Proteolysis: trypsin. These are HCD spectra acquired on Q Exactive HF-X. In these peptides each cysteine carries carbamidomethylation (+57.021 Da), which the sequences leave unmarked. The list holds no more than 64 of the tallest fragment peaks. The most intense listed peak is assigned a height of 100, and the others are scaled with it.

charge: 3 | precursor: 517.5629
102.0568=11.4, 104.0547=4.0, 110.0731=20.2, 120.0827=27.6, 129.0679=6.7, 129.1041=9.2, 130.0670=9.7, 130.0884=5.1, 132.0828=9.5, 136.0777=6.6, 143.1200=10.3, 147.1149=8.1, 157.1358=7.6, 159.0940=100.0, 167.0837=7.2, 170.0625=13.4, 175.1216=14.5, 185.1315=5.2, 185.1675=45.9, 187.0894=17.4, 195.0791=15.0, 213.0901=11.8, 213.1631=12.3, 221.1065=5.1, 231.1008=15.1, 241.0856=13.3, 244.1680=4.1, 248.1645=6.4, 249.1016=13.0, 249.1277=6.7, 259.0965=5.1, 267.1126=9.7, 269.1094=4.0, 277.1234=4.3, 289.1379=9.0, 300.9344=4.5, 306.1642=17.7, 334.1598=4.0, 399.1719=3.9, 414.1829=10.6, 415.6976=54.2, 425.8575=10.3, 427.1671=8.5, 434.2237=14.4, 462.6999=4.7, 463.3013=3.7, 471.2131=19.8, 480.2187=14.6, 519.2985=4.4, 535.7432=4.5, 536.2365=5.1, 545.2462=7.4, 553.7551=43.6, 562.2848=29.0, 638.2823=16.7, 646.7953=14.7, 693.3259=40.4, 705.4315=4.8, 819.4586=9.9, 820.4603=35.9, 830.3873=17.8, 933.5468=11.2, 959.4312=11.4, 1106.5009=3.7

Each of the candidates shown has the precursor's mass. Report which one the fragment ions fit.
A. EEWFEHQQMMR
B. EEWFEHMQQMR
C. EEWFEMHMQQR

Answer B: EEWFEHMQQMR. Number of matched b and y ions: 11 for A, 13 for B and 10 for C.

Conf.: 0.99
Peak annotations: a1 = 102.0568 | imm M = 104.0547 | imm H = 110.0731 | imm F = 120.0827 | imm W = 159.0940 | y1 = 175.1216 | a2 = 231.1008 | b2-H2O = 241.0856 | int. EH-H2O = 249.1016 | int. FE-CO = 249.1277 | b2 = 259.0965 | int. EH = 267.1126 | int. HM = 269.1094 | int. FE = 277.1234 | y2-NH3 = 289.1379 | y2 = 306.1642 | int. WF = 334.1598 | int. FEH = 414.1829 | y6^2+ = 415.6976 | b3-H2O = 427.1671 | y3 = 434.2237 | y7-H2O^2+ = 471.2131 | y7^2+ = 480.2187 | y8-NH3^2+ = 545.2462 | y8^2+ = 553.7551 | y4 = 562.2848 | y9-NH3^2+ = 638.2823 | y9^2+ = 646.7953 | y5 = 693.3259 | y6 = 830.3873 | y7 = 959.4312 | y8 = 1106.5009